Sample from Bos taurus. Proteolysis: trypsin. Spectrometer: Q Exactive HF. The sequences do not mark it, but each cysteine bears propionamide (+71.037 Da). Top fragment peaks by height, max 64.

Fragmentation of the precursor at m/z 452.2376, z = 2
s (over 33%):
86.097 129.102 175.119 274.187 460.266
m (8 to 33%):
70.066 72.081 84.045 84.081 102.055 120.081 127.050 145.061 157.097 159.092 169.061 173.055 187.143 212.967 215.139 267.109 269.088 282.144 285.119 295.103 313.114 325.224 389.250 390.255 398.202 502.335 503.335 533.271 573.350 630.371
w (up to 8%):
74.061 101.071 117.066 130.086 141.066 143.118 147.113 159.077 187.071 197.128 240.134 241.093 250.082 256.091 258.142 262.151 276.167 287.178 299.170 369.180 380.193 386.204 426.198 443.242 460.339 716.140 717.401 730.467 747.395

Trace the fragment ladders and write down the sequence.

The precursor at m/z 452.2376, charge 2+, has a neutral mass of 902.461 Da.

y series from the C-terminal end, starting value H2O + H+ (19.018):
y1 175.119: +156.101 = R
y2 274.187: +99.068 = V
y3 460.266: +186.079 = W
y4 573.350: +113.084 = L/I
y5 630.371: +57.021 = G
y6 717.401: +87.030 = S
From the last y ion to the intact peptide (MH+): 186.07 = a mass that would fit W, or A + D, or E + G

Putting the steps together: [186.07]SGLWVR. This is not a full sequence. Read L as L or I.

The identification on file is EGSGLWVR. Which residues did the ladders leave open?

The gap of 186.07 is EG, calculated 186.064.
The peptide's calculated mass is 902.461 Da.

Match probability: 0.99
Peak assignments: 175.12 y1, 274.19 y2, 460.27 y3, 573.35 y4, 287.18 y4²⁺, 630.37 y5, 717.40 y6, 187.07 b2, 443.24 y3-NH3, 169.06 b2-H2O, 256.09 b3-H2O, 313.11 b4-H2O, 426.20 b5-H2O, 102.06 a1, 159.08 a2, 117.07 GS-CO internal, 127.05 GS-H2O internal, 145.06 GS internal, 72.08 immonium V, 84.05 immonium E-H2O, 86.10 immonium L/I, 159.09 immonium W